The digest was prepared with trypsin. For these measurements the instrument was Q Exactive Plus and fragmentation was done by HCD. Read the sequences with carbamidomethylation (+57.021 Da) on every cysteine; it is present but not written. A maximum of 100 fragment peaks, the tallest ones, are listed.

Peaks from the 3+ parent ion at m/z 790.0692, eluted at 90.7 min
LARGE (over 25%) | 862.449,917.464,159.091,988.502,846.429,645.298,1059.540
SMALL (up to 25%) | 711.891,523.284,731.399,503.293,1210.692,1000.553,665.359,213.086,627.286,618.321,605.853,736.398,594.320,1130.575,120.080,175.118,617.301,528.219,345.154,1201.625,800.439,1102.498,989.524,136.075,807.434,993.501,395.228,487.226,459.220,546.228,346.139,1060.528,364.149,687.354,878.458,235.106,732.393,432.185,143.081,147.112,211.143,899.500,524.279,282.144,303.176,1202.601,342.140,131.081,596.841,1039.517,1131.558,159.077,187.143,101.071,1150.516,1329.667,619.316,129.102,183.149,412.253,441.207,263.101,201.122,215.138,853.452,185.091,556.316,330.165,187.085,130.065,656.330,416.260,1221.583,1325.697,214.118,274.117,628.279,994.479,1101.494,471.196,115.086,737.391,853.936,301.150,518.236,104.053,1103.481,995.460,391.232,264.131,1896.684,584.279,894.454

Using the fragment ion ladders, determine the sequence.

In neutral form, the 3+ precursor at m/z 790.0692 has a mass of 2367.186 Da.

y series (read from the C-terminus; start 19.018, water plus a proton):
y1 175.118: +156.100 = R
y2 303.176: +128.058 = Q
y3 416.260: +113.084 = L/I
y4 503.293: +87.033 = S
y5 618.321: +115.028 = D
y6 731.399: +113.078 = L/I
y7 846.429: +115.030 = D
y8 917.464: +71.035 = A
y9 988.502: +71.038 = A
y10 1059.540: +71.038 = A
y11 1130.575: +71.035 = A
y12 1201.625: +71.050 = A
y13 1329.667: +128.042 = Q
From: last y ion; to: whole peptide (MH+); difference: 1038.53 = a gap, left open

b series, read from the N-terminus, beginning at a proton (1.007):
b2 159.077: +158.070 = a mass that would fit A + S, or G + T
b3 345.154: +186.077 = W
b4 432.185: +87.031 = S
b ion 546.228: +114.043 = possibly N, or G + G
b ion 645.298: +99.070 = V
b ion 1039.517: +394.219 = a gap, left open

These singly charged ions give only part of the sequence: [gap 158.070]WS[gap 114.043]V[gap 394.219]QAAAAADLDSLQR. Read L as L or I.

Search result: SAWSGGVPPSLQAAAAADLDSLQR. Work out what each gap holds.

158.070: SA, 158.069 by calculation
114.043: GG, 114.043 by calculation
394.219: PPSL, 394.222 by calculation
The whole peptide comes to 2367.182 Da, against 2367.186 measured.

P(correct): 0.99
Annotation: Q immonium at 101.07, int. AA-CO at 115.09, a2 at 131.08, int. AA at 143.08, b2 at 159.08, W immonium at 159.09, y1 at 175.12, int. PS at 185.09, int. SL at 201.12, int. GGV at 214.12, int. PPS-H2O at 264.13, int. WS at 274.12, int. PPS at 282.14, y5-NH3++ at 301.15, y2 at 303.18, b3 at 345.15, int. PPSL at 395.23, y3 at 416.26, b4 at 432.19, b5-H2O at 471.20, y4 at 503.29, a6 at 518.24, int. PPSLQ at 523.28, b6-H2O at 528.22, b6 at 546.23, int. PPSLQA at 594.32, a7 at 617.30, y5 at 618.32, b7-H2O at 627.29, b7 at 645.30, y13-H2O++ at 656.33, y6 at 731.40, y7 at 846.43, y17-H2O++ at 853.45, y17-NH3++ at 853.94, y17++ at 862.45, y8 at 917.46, y9 at 988.50, b11 at 1039.52, y10 at 1059.54, y11 at 1130.58, y12 at 1201.63, b13-NH3 at 1221.58, y13 at 1329.67